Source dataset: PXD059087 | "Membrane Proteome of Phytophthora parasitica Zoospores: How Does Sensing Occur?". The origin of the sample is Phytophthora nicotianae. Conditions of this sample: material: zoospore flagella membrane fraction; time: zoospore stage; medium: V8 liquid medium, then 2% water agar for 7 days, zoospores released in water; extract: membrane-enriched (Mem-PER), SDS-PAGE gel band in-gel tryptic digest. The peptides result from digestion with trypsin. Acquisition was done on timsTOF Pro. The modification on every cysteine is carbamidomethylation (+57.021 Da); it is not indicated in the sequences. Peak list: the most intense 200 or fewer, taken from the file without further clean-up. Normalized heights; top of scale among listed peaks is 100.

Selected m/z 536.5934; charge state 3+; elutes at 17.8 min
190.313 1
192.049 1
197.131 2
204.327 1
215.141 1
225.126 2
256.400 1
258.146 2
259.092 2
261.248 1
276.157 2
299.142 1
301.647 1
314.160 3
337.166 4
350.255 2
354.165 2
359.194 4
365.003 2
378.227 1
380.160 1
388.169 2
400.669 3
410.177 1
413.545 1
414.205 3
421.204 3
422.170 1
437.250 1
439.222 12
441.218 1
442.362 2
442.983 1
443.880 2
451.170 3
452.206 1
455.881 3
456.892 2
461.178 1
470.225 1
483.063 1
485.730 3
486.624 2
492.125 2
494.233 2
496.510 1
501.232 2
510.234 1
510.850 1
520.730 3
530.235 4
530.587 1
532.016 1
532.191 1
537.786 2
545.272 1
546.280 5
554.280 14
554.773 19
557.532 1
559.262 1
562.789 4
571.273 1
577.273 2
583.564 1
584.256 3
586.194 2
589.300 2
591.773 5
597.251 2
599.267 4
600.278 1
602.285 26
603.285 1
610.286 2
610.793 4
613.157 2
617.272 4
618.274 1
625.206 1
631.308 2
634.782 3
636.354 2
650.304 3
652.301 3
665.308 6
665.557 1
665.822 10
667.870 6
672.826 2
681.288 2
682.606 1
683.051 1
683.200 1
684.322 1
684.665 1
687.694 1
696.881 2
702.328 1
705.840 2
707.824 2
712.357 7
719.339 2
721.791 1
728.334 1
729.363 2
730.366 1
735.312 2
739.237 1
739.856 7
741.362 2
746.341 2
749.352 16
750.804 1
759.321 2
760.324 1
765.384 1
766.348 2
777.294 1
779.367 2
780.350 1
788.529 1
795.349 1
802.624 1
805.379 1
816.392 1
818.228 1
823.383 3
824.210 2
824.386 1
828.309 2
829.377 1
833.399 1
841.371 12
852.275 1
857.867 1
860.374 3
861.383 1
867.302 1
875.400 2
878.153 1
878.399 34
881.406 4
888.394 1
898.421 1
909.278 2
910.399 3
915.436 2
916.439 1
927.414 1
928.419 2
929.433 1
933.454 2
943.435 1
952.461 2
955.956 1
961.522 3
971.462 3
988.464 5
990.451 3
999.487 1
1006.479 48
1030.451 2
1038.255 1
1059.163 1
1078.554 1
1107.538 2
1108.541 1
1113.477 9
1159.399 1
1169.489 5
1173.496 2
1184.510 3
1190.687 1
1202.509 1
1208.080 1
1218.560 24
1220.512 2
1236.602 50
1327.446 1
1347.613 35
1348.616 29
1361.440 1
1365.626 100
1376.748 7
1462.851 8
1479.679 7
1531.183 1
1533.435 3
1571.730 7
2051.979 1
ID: ELEETKEFYYEK
Confidence: 99%
PTMs: none | Elemental formula: C74H106N14O26 | Calculated monoisotopic mass: 1606.7403 Da | Explained intensity: 57% | Precursor neutral mass: 1606.758 Da | Order not fixed by the main ion series: T5-K6, E11-K12
Fragment assignments: 215.141 [a2], 225.126 [b2-H2O], 258.146 [y2-H2O], 259.092 [internal EE], 276.157 [y2], 301.647 [y4++], 354.165 [b3-H2O], 359.194 [internal ETK], 421.204 [y3-H2O], 439.222 [y3], 455.881 [y10+++], 530.587 [precursor-H2O+++], 545.272 [y8-H2O++], 554.280 [y8++], 584.256 [b5-H2O], 602.285 [y4], 603.285 [y4 13C], 610.286 [y9-NH3++], 712.357 [b6-H2O], 739.856 [y11++], 749.352 [y5], 878.399 [y6], 988.464 [b8-H2O], 1006.479 [b8], 1107.538 [y8], 1108.541 [y8 13C], 1218.560 [y9-H2O], 1236.602 [y9], 1347.613 [y10-H2O], 1348.616 [y10-H2O 13C], 1365.626 [y10]